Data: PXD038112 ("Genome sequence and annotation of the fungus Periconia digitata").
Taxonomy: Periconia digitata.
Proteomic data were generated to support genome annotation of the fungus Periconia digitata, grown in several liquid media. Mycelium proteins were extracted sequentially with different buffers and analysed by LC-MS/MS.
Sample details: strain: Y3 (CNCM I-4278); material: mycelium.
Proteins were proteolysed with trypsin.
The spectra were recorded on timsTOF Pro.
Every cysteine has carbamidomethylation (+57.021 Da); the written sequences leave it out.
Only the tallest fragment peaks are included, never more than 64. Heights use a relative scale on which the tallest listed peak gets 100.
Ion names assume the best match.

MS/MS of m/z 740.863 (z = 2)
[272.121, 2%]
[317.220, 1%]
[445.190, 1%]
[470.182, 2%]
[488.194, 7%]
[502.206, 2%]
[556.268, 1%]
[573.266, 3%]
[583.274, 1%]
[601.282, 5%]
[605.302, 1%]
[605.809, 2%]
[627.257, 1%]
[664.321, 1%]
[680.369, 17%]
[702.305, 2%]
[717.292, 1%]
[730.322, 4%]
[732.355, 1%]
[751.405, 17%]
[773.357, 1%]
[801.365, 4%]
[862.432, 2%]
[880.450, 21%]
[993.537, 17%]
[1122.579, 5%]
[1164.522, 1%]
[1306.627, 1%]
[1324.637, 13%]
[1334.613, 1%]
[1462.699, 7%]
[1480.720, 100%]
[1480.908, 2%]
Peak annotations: 272.121 -> b3, 317.220 -> y3, 445.190 -> internal-DSEI, 470.182 -> b5-18, 488.194 -> b5, 583.274 -> b6-18, 601.282 -> b6, 605.302 -> y11(2+), 680.369 -> y6, 730.322 -> b7, 732.355 -> p-17(2+), 751.405 -> y7, 801.365 -> b8, 862.432 -> y8-18, 880.450 -> y8, 993.537 -> y9, 1122.579 -> y10, 1164.522 -> b11, 1306.627 -> y12-18, 1324.637 -> y12, 1334.613 -> b13, 1480.720 -> p
What it could be:
  GVDSEIEAPEHGLK (prob. 99%)
Modifications: none
Chemical formula: C63H101N17O24
Monoisotopic mass: 1479.7205 Da
Intensity explained: 91%
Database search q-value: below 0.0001
Protein match: Mitochondrial carnitine/acylcarnitine carrier protein (PDIGIT_LOCUS12117, A0A9W4UN18)
Location: 2-15
Species: Periconia digitata
Stretches of unproven order: G1-V2, P9-H11, G12-L13